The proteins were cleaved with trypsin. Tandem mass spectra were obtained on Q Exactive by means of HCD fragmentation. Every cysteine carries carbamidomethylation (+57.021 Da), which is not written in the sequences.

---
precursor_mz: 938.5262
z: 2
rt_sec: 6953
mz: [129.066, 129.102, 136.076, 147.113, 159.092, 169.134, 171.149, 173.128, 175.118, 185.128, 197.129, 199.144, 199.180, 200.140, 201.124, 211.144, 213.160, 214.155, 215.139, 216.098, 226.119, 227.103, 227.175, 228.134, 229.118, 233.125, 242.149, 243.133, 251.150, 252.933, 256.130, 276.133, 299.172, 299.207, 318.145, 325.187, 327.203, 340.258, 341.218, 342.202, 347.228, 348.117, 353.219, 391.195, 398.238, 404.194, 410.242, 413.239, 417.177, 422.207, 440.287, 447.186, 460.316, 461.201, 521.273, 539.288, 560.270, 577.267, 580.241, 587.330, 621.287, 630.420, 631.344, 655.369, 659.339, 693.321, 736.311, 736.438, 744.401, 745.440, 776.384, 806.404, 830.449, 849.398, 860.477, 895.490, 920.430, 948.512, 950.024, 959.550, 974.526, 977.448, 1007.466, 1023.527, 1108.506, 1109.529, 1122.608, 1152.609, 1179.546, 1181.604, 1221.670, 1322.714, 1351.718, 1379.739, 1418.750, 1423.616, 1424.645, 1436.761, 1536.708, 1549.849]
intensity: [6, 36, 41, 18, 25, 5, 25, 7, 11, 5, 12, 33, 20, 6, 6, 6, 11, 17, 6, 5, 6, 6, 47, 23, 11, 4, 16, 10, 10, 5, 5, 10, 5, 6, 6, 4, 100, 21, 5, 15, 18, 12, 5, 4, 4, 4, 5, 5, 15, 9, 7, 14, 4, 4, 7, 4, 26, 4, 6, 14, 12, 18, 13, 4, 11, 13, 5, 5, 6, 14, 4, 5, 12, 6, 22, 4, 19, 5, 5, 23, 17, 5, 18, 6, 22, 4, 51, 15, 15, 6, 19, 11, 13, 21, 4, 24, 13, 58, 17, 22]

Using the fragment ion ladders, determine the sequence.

The precursor sits at m/z 938.5262 with charge 2+, so the neutral mass is 1875.038 Da.

y ions: C-terminus first, starting mass water plus a proton (19.018):
y1 147.113: +128.095 = K
y3 347.228: +200.115 = a mass that would fit L/I + S, or T + V
y4 460.316: +113.088 = L/I
y6 630.420: +170.104 = a mass that would fit A + V, or G + L/I
y7 745.440: +115.020 = D
y8 860.477: +115.037 = D
y9 959.550: +99.073 = V
y10 1122.608: +163.058 = Y
y11 1221.670: +99.062 = V
y12 1322.714: +101.044 = T
y13 1379.739: +57.025 = G
y14 1436.761: +57.022 = G
y15 1549.849: +113.088 = L/I
Subtracting the last y ion from MH+: 326.20 = a gap of unknown composition

We read the b series from the N-terminus, starting from a proton (1.007):
b2 199.144: +198.137 = possibly V + V
b3 327.203: +128.059 = Q
b4 440.287: +113.084 = L/I
b ion 655.369: +215.082 = a mass that would fit N + T, or Q + S

From these steps alone: (198.137 Da)QLGGTVYVDD(170.104 Da)L(200.115 Da)K. L stands for leucine or isoleucine, which have the same mass.

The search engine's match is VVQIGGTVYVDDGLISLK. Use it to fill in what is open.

VV weighs 198.137, for the gap of 198.137.
GL weighs 170.106, for the gap of 170.104.
SL weighs 200.116, for the gap of 200.115.
Peptide mass: 1875.035 Da (calculated).

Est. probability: 0.99
Peak assignments: y1-H2O = 129.102 | immonium Y = 136.076 | y1 = 147.113 | a2 = 171.149 | b2 = 199.144 | internal-GGT = 216.098 | internal-IGG = 228.134 | internal-QIG = 299.172 | a3 = 299.207 | b3 = 327.203 | internal-VQI = 341.218 | y3 = 347.228 | internal-VQIG = 398.238 | b4 = 440.287 | y4 = 460.316 | y6 = 630.420 | b7 = 655.369 | b8-H2O = 736.438 | y7 = 745.440 | y16-H2O^2 = 830.449 | y8 = 860.477 | y9 = 959.550 | y10 = 1122.608 | y11 = 1221.670 | y12 = 1322.714 | y13 = 1379.739 | y14-H2O = 1418.750 | y14 = 1436.761 | y15 = 1549.849